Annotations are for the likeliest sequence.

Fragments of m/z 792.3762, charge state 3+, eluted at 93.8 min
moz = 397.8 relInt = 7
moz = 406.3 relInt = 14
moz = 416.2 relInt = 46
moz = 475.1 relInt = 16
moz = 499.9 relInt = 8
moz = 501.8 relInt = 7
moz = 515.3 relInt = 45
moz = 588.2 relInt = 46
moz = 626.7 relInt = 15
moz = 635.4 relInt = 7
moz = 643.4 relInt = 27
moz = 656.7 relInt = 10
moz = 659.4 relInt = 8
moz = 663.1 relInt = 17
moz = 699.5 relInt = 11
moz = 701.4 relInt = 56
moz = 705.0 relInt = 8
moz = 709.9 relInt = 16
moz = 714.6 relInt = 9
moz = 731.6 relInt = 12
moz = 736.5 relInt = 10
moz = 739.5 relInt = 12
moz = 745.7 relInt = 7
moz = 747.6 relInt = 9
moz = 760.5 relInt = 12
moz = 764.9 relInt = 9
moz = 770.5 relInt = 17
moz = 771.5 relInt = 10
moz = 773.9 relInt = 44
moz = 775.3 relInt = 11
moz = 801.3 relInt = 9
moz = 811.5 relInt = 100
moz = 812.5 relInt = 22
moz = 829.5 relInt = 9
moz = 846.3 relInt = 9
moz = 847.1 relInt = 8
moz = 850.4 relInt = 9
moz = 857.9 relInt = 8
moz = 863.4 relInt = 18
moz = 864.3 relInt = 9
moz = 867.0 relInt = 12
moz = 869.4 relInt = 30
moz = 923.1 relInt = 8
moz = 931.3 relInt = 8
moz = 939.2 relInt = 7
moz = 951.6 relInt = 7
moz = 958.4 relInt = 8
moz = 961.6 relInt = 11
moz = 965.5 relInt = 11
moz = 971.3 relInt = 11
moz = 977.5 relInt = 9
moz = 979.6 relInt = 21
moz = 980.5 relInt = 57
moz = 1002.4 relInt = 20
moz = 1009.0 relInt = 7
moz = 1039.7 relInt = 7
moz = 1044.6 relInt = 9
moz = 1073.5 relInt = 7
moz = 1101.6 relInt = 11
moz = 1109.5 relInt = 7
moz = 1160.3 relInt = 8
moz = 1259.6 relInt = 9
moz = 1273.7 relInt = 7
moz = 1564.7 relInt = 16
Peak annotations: 416.2 -> y3 +QLR; 515.3 -> y4 +V; 643.4 -> y5 +Q; 811.5 -> y7 +PA; 406.3 -> y7 2+; 1039.7 -> y9 +NN; 475.1 -> b3 +(cam)-C(cam)QE; 588.2 -> b4 +I; 701.4 -> b5 +L; 1002.4 -> b8 +SVD; 501.8 -> b8 2+; 1564.7 -> b13; 867.0 -> b15 2+ +PA; 980.5 -> b17 2+ +QV; 1044.6 -> b18 2+ +Q; 1109.5 -> y10-NH3; 869.4 -> b7-H2O; 773.9 -> b13-H2O 2+; 857.9 -> b15-H2O 2+; 812.5 -> y7 iso1
Candidate sequences:
- (cam)-C(cam)QEILSVDC(cam)SSNNPAQVQLR	0.70

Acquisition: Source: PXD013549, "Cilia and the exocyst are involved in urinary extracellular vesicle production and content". The sample material stems from Canis lupus familiaris. Sample conditions: strain: MDCK; material: extracellular vesicles from conditioned medium; medium: MEM with 5% exosome-depleted FBS; extract: ultracentrifugation pellet, tryptic digest. The peptides result from digestion with trypsin. Spectra from LTQ Orbitrap Elite. The fragment scans are low resolution (about ±0.5 m/z).